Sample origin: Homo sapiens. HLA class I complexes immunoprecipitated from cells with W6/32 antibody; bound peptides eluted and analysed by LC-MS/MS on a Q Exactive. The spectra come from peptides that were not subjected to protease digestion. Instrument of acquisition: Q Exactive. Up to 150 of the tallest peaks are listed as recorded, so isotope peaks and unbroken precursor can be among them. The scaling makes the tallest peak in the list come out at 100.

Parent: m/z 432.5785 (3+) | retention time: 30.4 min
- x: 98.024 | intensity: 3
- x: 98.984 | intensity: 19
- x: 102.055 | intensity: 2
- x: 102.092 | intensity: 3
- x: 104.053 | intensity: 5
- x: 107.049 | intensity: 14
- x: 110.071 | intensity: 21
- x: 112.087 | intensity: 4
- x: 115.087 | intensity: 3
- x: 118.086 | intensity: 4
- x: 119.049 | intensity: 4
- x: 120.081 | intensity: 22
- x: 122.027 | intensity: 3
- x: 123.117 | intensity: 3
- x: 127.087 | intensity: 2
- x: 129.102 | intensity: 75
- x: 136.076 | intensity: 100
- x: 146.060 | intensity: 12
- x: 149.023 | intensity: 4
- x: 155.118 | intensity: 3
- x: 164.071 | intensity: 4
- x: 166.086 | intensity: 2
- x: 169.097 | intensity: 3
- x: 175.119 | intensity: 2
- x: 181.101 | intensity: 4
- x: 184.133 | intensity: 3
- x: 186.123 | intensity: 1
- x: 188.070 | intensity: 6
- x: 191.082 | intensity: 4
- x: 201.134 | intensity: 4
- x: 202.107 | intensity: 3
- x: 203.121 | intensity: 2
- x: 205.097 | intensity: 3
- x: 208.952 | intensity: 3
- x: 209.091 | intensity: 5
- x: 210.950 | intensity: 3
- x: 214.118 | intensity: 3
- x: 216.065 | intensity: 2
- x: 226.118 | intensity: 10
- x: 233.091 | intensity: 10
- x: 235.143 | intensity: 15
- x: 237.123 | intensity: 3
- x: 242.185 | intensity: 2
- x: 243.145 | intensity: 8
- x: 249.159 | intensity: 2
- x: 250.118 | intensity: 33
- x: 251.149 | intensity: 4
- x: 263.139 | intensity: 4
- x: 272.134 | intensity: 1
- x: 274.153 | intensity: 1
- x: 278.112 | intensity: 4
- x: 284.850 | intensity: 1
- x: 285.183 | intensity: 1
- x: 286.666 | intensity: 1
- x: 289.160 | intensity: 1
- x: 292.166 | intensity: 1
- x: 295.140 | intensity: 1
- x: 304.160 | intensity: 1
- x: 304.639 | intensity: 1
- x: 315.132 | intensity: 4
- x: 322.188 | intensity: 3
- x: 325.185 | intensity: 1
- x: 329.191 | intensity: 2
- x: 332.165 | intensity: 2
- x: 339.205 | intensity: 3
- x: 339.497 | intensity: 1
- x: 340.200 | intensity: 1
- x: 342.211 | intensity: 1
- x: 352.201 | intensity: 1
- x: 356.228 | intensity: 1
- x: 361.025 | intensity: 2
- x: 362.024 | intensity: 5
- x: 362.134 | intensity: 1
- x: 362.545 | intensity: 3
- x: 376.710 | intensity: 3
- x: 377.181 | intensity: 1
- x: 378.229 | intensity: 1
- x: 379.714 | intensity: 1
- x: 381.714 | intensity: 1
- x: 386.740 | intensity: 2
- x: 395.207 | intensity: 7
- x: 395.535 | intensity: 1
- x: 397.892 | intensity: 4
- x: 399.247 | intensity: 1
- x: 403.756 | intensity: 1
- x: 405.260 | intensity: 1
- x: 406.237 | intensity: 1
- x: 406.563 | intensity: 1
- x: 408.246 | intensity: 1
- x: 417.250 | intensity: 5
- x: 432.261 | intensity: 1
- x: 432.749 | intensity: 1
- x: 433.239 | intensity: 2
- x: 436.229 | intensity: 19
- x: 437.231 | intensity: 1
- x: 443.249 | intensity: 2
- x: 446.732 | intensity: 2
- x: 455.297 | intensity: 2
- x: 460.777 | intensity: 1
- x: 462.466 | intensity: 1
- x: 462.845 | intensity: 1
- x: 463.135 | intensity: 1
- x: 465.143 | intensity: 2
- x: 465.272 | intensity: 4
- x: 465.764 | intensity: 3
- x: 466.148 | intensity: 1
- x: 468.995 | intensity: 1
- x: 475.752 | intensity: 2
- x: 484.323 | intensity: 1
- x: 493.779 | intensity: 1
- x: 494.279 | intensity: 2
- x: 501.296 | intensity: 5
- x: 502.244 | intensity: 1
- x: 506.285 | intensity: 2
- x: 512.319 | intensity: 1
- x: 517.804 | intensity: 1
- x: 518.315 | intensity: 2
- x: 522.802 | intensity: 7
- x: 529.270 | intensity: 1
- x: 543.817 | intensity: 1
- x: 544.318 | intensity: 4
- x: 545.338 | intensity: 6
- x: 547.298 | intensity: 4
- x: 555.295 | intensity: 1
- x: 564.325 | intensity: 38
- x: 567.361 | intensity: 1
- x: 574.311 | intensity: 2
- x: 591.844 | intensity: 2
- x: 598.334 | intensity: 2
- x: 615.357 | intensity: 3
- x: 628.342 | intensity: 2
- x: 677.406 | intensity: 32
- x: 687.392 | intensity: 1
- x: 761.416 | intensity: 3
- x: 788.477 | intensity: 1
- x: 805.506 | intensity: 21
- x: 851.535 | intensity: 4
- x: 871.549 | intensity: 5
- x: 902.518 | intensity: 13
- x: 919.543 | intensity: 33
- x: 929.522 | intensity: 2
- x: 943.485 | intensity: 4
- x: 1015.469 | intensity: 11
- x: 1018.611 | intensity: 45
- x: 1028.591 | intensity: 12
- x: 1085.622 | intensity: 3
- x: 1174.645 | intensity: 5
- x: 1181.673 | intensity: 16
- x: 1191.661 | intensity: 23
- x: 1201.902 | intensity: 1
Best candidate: NYVNKIKNRF, 0.99
Formula: C59H94N18O15
Calculated mass: 1294.7146 Da
Error: -0.7 ppm
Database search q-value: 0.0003
Organism: Homo sapiens
Observed mass: 1294.714 Da
Fragment matches:
m/z 112.087: Imm-R-NH3
m/z 120.081: Imm-F
m/z 136.076: Imm-Y
m/z 166.086: y1
m/z 186.123: internal VN-CO
m/z 214.118: internal VN
m/z 235.143: internal YV-CO
m/z 242.185: internal KI
m/z 243.145: internal NK
m/z 250.118: a2
m/z 263.139: internal YV
m/z 274.153: y4-NH3 2+
m/z 278.112: b2
m/z 322.188: y2
m/z 339.205: y5 2+
m/z 342.211: internal VNK
m/z 356.228: internal NKI
m/z 377.181: b3
m/z 399.247: internal KNR
m/z 436.229: y3
m/z 437.231: y3 isotope
m/z 455.297: internal VNKI
m/z 484.323: internal NKIK
m/z 501.296: y8-NH3 2+
m/z 547.298: y4-NH3
m/z 564.325: y4
m/z 677.406: y5
m/z 788.477: y6-NH3
m/z 805.506: y6
m/z 902.518: y7-NH3
m/z 919.543: y7
m/z 1018.611: y8
m/z 1181.673: y9